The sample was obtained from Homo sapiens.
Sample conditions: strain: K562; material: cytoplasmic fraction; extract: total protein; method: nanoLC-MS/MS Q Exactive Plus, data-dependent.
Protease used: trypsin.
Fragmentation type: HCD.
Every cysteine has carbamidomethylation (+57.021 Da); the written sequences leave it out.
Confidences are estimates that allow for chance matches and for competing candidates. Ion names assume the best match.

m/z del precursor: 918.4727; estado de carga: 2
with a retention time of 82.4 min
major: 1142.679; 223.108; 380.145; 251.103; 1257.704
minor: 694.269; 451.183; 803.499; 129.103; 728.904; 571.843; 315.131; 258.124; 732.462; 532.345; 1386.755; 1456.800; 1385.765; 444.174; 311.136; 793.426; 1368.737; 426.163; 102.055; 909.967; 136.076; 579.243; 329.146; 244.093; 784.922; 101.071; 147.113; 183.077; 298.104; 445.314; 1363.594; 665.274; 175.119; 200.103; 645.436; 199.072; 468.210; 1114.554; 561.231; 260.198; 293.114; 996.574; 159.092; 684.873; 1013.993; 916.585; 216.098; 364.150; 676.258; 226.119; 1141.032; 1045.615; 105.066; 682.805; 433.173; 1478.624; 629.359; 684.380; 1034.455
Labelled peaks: 147.11 y1+, 260.20 y2+, 445.31 y4+, 532.35 y5+, 645.44 y6+, 732.46 y7+, 803.50 y8+, 916.59 y9+, 1142.68 y11+, 571.84 y11++, 1257.70 y12+, 629.36 y12++, 1385.77 y13+, 1456.80 y14+, 728.90 y14++, 793.43 y15++, 251.10 b2+, 380.15 b3+, 451.18 b4+, 579.24 b5+, 694.27 b6+, 129.10 y1-H2O+, 1368.74 y13-NH3+, 684.38 y13-H2O++, 684.87 y13-NH3++, 433.17 b4-H2O+, 561.23 b5-H2O+, 676.26 b6-H2O+, 223.11 a2+, 909.97 precursor-NH3++, 200.10 AQ internal, 216.10 QD-CO internal, 244.09 QD internal, 293.11 YE internal, 311.14 EAQ-H2O internal, 315.13 AQD internal, 329.15 EAQ internal, 364.15 YEA internal, 444.17 EAQD internal, 101.07 Imm-Q, 102.06 Imm-E, 136.08 Imm-Y
Putative peptide: SYEAQDPEIASLSGKLK, probability 0.99
Calculated mass: 1834.9313 Da
Precursor error: -0.2 ppm
Share of listed intensity explained: 87%
Stretches of unproven order: S1-Y2, P7-E8, G14-K15